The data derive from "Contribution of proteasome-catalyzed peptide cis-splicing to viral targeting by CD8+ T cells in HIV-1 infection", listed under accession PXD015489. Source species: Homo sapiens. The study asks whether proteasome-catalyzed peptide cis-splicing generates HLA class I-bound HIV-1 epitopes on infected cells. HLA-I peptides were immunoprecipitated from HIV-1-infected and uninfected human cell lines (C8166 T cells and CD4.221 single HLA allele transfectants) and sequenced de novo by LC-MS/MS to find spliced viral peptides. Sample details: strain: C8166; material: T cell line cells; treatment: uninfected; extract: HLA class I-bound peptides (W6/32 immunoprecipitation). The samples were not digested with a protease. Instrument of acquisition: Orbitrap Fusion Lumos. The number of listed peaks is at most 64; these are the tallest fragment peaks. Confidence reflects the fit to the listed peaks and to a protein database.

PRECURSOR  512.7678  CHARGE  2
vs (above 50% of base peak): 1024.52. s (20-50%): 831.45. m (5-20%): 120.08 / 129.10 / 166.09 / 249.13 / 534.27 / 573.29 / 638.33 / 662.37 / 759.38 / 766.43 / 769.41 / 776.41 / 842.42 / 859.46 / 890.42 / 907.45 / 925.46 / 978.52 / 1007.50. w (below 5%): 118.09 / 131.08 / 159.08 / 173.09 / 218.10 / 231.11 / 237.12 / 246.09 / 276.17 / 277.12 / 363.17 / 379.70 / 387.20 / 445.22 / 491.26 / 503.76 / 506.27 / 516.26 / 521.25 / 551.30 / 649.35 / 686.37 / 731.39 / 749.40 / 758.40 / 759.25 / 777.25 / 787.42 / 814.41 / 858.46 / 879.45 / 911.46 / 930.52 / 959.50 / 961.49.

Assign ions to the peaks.
y1 +V 118.09 | y2 +M 249.13 | y3 +N 363.17 | y4 +K 491.26 | y5 +F 638.33 | y6 +K 766.43 | b3 +(-17.03)-QFK 387.20 | b4 +F 534.27 | b5 +K 662.37 | b6 +N 776.41 | b7 +M 907.45 | y6-NH3 749.40 | b4-H2O 516.26 | b6-H2O 758.40 | b6-NH3 759.38 | b6-H2O^2 379.70 | b7-NH3 890.42 | b7-H2O^2 445.22 | a2 231.11 | a4 506.27 | a7 879.45 | precursor-H2O^2 503.76 | precursor 1024.52 | int FKNM 521.25 | imm F 120.08

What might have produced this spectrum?
(-17.03)-QFKFKNMV
Posterior probability: 99%
Could also be: none

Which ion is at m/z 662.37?
Assignment for m/z 662.37: b5, i.e. the first 5 residues (QFKFK), charge 1+.

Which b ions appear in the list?
b3, b4, b5, b6 and b7.

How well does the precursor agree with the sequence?
Computed m/z 512.7679, giving -0.1 ppm error.

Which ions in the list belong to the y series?
y1, y2, y3, y4, y5 and y6.